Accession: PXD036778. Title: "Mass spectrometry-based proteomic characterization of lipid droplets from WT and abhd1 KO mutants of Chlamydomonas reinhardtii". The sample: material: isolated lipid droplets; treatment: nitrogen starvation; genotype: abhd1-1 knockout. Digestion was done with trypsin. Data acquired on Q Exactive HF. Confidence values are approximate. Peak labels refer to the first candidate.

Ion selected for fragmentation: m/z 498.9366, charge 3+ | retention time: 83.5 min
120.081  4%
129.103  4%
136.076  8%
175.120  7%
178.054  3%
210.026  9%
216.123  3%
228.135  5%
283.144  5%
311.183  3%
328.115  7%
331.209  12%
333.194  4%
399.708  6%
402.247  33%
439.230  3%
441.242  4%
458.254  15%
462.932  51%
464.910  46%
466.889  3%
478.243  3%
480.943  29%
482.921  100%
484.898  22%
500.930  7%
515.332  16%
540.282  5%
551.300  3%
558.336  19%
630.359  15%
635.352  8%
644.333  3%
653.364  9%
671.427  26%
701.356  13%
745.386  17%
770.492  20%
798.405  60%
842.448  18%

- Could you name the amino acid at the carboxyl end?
  Arginine, R.

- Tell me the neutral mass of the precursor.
  1493.788 Da, obtained as 3 × (m/z − 1.00728).

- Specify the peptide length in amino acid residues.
  It has 13 residues.

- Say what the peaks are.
  175.120 → y1
331.209 → y3
402.247 → y4
515.332 → y5
630.359 → y6
745.386 → y7
842.448 → y8
439.230 → b3
540.282 → b4
653.364 → b5
635.352 → b5-H2O
283.144 → a2
228.135 → internal AGV
328.115 → internal PDD
120.081 → F immonium
136.076 → Y immonium

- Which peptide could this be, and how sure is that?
  YFKTLPDDLAGVR
Confidence: 99%
Runners-up: n/a

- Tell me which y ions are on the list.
  y1, y3, y4, y5, y6, y7 and y8.